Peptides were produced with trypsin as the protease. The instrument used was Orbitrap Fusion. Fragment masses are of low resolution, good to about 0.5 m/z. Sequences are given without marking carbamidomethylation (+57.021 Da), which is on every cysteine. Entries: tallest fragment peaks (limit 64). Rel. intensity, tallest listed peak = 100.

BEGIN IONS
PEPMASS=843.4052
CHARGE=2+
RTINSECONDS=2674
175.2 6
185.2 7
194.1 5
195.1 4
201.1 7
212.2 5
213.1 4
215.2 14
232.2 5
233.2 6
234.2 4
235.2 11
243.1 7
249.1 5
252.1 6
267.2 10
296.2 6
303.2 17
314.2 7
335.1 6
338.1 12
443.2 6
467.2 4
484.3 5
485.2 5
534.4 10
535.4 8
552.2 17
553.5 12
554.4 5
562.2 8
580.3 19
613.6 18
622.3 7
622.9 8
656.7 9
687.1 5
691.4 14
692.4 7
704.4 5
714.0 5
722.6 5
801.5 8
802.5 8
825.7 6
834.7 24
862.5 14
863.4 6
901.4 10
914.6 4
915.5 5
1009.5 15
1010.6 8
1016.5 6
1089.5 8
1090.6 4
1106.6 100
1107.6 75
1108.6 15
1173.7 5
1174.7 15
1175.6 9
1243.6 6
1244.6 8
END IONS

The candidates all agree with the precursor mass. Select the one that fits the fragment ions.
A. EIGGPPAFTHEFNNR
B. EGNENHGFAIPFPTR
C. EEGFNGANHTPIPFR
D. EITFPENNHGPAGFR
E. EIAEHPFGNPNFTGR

Option: E; peptide: EIAEHPFGNPNFTGR. The b and y ion matches total 4 for A, 4 for B, 2 for C, 4 for D and 15 for E.

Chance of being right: 0.99
What each peak is: y1 175.2, y2 232.2, y6 691.4, y8 862.5, y9 1009.5, y10 1106.6, y11 1243.6, y11++ 622.3, b2 243.1, b3 314.2, b4 443.2, b5 580.3, y10-NH3 1089.5, y11-H2O++ 613.6, b3-H2O 296.2, b5-H2O 562.2, a2 215.2, a5 552.2, precursor-H2O++ 834.7, y6 M+1 692.4, y9 M+1 1010.6, y10-NH3 M+1 1090.6, y10 M+1 1107.6